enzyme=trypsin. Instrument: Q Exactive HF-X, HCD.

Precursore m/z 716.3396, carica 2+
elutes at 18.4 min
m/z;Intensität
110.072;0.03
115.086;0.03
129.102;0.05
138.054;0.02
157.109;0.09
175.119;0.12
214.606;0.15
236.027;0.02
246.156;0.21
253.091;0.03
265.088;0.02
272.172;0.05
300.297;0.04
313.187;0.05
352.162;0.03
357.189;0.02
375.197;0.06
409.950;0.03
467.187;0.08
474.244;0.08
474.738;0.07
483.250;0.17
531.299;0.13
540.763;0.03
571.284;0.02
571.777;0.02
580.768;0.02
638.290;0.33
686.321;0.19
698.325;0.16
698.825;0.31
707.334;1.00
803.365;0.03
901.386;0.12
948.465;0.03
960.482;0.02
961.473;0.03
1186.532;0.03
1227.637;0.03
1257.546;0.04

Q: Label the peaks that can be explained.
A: 175.119 (y1 +R) | 246.156 (y2 +A) | 375.197 (y3 +E) | 531.299 (y4 +R) | 483.250 (y7^2 +YRD) | 540.763 (y8^2 +D) | 352.162 (b3 +DVH) | 467.187 (b4 +D) | 901.386 (b7 +YRD) | 1186.532 (b9 +RE) | 157.109 (y1-H2O) | 357.189 (y3-H2O) | 948.465 (y7-NH3) | 474.244 (y7-H2O^2) | 474.738 (y7-NH3^2) | 707.334 (precursor-H2O^2) | 253.091 (int HD) | 110.072 (imm. H)

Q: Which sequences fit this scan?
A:
1. DVHDYRDREAR: 0.99

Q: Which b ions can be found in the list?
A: b3, b4, b7 and b9.